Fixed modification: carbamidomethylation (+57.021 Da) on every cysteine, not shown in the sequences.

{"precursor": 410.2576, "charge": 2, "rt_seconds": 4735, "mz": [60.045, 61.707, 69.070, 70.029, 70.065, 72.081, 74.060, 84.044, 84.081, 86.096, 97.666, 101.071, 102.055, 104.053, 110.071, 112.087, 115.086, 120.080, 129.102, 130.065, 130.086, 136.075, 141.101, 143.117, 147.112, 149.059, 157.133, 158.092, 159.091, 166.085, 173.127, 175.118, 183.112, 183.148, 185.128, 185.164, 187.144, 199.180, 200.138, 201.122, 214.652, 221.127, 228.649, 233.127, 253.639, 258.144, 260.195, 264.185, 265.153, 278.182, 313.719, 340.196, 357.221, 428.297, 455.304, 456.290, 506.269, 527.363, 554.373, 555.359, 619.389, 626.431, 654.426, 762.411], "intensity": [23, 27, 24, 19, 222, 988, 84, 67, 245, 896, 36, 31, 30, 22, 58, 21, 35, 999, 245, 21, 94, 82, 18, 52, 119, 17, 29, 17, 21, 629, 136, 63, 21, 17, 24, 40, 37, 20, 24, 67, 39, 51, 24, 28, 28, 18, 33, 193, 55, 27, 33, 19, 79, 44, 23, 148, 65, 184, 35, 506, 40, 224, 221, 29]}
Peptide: TVRVVVF - 90%
Modified residues: none; Molecular formula: C39H66N10O9; Theoretical neutral mass: 818.5014 Da; Error: -0.9 ppm; Cleavages seen: 5 of 6; Peptide ends: one end was not made by the enzyme; Order not fixed by the main ion series: T1-V2
Explained peaks: 166.09 = y1; 265.15 = y2; 619.39 = y5; 201.12 = b2; 357.22 = b3; 456.29 = b4; 228.65 = b4++; 555.36 = b5; 278.18 = b5++; 654.43 = b6; 183.11 = b2-H2O; 340.20 = b3-NH3; 74.06 = a1; 173.13 = a2; 428.30 = a4; 527.36 = a5; 626.43 = a6; 72.08 = immonium V; 112.09 = immonium R-NH3; 120.08 = immonium F

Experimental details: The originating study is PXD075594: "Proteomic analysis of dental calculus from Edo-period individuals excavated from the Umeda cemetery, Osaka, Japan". Recorded for this sample: organism: Homo sapiens; material: dental calculus (archaeological). Enzyme: trypsin. The mass spectrometer used was Q Exactive Plus, with HCD as the fragmentation method.